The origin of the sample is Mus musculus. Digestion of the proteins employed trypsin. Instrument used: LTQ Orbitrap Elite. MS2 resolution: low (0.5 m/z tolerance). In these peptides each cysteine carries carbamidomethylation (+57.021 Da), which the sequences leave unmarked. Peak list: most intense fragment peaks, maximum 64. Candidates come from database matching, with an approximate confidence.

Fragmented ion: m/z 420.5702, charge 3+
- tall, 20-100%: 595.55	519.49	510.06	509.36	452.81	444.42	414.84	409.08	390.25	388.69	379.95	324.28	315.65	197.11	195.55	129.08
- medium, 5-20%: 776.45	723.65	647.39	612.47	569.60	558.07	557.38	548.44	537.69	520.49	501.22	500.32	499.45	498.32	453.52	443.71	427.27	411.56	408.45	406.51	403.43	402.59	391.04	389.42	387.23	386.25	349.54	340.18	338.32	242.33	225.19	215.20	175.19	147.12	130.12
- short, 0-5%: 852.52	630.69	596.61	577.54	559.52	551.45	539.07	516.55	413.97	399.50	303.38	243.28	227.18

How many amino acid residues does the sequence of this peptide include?
10 residues long.

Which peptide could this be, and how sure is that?
EILKEQESRK (very likely, 90%)

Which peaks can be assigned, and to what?
mz,ion
129.08,y1-H2O+
147.12,y1+
195.55,y3++
215.20,a2+
225.19,b2-H2O+
303.38,y2+
324.28,y5++
338.32,b3-H2O+
388.69,y6++
390.25,y3+
414.84,parent-H2O+++
452.81,y7++
500.32,y8-H2O++
509.36,y8++
519.49,y4+
520.49,y4+ isotope
647.39,y5+
776.45,y6+

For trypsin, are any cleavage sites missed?
2, after K4 and R9.

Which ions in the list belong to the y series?
y1, y2, y3, y4, y5, y6, y7 and y8.

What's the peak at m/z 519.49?
m/z 519.49 is y4+: the last 4 residues (ESRK), charge 1+.